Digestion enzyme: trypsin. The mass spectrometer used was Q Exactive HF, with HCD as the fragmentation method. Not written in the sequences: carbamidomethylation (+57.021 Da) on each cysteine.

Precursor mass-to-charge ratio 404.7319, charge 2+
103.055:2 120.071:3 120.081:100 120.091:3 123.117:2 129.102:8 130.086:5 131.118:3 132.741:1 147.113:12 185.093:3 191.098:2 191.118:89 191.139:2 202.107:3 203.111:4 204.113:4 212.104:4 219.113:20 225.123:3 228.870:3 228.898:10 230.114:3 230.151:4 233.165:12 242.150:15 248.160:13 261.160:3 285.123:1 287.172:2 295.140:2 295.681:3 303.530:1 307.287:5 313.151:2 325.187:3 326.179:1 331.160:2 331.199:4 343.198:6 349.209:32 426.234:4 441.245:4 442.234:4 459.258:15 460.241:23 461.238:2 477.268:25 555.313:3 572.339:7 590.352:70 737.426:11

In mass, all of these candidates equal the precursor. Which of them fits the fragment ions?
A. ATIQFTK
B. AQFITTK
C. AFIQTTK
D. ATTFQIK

AFIQTTK, listed as C.

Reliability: 99%
Ions assigned: {"147.113": "y1", "248.160": "y2", "349.209": "y3", "477.268": "y4", "590.352": "y5", "295.681": "y5 2+", "737.426": "y6", "219.113": "b2", "129.102": "y1-H2O", "130.086": "y1-NH3", "230.151": "y2-H2O", "331.199": "y3-H2O", "459.258": "y4-H2O", "460.241": "y4-NH3", "572.339": "y5-H2O", "191.118": "a2", "212.104": "int(QT-H2O)", "230.114": "int(QT)", "233.165": "int(FI-CO)", "242.150": "int(IQ)", "261.160": "int(FI)", "313.151": "int(QTT-H2O)", "325.187": "int(IQT-H2O)", "331.160": "int(QTT)", "343.198": "int(IQT)", "120.081": "immonium F"}